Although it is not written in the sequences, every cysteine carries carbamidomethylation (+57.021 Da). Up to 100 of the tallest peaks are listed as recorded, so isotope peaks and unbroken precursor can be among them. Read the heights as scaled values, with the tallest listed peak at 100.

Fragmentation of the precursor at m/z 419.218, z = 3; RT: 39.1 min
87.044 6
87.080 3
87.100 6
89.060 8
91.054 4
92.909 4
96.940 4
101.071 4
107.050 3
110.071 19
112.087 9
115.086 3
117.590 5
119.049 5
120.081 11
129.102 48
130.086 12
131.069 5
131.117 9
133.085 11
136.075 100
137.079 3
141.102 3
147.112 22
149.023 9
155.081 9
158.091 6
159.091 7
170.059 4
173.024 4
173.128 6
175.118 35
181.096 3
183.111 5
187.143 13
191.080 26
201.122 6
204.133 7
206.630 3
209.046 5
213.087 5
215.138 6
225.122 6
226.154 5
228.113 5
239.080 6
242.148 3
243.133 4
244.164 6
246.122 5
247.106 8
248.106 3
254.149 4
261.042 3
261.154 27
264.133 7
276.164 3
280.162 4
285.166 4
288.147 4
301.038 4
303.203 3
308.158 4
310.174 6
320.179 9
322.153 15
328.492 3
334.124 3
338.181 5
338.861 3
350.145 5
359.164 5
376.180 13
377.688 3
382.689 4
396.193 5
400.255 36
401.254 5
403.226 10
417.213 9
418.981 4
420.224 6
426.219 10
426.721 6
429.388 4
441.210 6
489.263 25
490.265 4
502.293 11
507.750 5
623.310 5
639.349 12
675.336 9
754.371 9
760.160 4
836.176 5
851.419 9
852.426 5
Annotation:
175.118,y1
403.226,y3
502.293,y4
639.349,y5
320.179,y5^2
754.371,y6
377.688,y6^2
851.419,y7
426.219,y7^2
507.750,y8^2
242.148,b2
158.091,y1-NH3
243.133,y4-NH3^2
417.213,y7-H2O^2
225.122,b2-NH3
101.071,imm. Q
110.071,imm. H
112.087,imm. R-NH3
136.075,imm. Y
137.079,imm. Y iso1
426.721,y7^2 iso1
852.426,y7 iso1
Assignment: IQYPDHVLDR, 99%
Modifications: none
Intensity explained: 33%
Bonds covered: 7 of 9
Observed mass: 1254.632 Da
Residues whose order the peaks leave open: I1-Q2, L8-D9
Likely interfering peptide: YWLDGGK (2+, m/z 419.71): y1 147.112, y2 204.133, y3 261.154, b2 350.145, y4 376.180, y5 489.263, y6 675.336

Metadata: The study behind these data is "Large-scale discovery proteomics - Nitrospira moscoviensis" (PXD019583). The analysed material came from Nitrospira moscoviensis. Recorded for this sample: run type: fraction series; strain: M-1; genome: NZ_CP011801.1; material: cells; medium: NOB mineral salts medium with nitrite; setting: membrane bioreactor, steady state; extract: soluble protein fraction, high pH reversed-phase fractionated; fraction: high pH fraction 3. Proteins were subjected to digestion with trypsin. MS used: Q Exactive.